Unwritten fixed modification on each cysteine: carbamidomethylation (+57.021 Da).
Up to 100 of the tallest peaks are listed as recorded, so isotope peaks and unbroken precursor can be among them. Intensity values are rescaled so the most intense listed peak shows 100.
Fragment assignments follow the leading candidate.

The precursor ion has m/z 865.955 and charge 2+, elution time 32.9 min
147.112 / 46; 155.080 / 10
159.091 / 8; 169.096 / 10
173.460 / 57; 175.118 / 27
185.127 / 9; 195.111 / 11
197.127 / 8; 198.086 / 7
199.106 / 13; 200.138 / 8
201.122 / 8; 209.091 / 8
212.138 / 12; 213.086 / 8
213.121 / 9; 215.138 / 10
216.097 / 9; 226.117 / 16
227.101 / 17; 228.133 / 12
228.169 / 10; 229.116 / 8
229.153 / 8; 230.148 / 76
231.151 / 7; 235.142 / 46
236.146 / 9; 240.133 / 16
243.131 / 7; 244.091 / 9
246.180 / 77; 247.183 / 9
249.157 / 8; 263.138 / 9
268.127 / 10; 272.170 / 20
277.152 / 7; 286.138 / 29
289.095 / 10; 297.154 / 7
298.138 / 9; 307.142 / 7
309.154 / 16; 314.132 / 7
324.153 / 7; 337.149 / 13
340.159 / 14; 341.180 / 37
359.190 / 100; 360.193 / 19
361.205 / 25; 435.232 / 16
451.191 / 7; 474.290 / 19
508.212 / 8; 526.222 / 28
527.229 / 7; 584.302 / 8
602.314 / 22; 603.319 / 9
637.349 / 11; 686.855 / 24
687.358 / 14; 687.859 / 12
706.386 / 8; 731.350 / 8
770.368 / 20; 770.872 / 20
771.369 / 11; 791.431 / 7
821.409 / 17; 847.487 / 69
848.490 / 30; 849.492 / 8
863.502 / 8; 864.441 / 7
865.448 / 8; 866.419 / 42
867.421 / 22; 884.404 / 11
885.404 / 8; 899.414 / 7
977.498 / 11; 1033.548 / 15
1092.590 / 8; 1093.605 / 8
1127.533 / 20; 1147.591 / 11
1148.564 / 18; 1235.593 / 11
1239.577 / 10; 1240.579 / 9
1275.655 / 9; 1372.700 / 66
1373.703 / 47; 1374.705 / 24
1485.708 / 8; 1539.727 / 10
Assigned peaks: y1+ = 147.112 | internal PG = 155.080 | internal EP-CO = 199.106 | internal LD-CO = 201.122 | internal EP-H2O = 209.091 | b2-H2O+ = 212.138 | b2-NH3+ = 213.121 | internal PGA = 226.117 | internal EP = 227.101 | y2-H2O+ = 228.169 | internal LD = 229.116 | y2-NH3+ = 229.153 | b2+ = 230.148 | b2+ 13C = 231.151 | y2+ = 246.180 | y2+ 13C = 247.183 | internal LY-CO = 249.157 | internal LY = 277.152 | internal PGAN = 340.159 | b3-H2O+ = 341.180 | b3+ = 359.190 | b3+ 13C = 360.193 | y3+ = 361.205 | y4+ = 474.290 | internal PGANGE = 526.222 | internal PGANGE 13C = 527.229 | b6+ = 584.302 | internal PLYLD = 602.314 | internal PLYLD 13C = 603.319 | y5+ = 637.349 | y13++ = 686.855 | y13++ 13C = 687.358 | y13++ 13C2 = 687.859 | y7+ = 847.487 | y7+ 13C = 848.490 | y7+ 13C2 = 849.492 | b9+ = 884.404 | b9+ 13C = 885.404 | y9+ = 1033.548 | y10+ = 1147.591 | y12+ = 1275.655 | y13+ = 1372.700 | y13+ 13C = 1373.703 | y13+ 13C2 = 1374.705 | b14+ = 1485.708
Rank 1: TKEPGANGEPLYLDVK (high, 99%)
PTMs: none; Elemental formula: C77H123N19O26; Monoisotopic mass: 1729.8887 Da; Intensity explained: 58%; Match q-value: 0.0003; Precursor neutral mass: 1729.895 Da; Residues the ladder does not order: T1-K2, G5-A6, G8-E9, P10-L11

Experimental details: Conditions of this sample: organism: mouse gut microbiome with Escherichia coli spike-in; material: feces peptides spiked with E. coli peptides; treatment: 13C-labeled E. coli peptide spike-in; dose: 50 atom% 13C. Proteolysis was carried out with trypsin. Acquisition details: instrument Orbitrap Fusion, fragmentation HCD.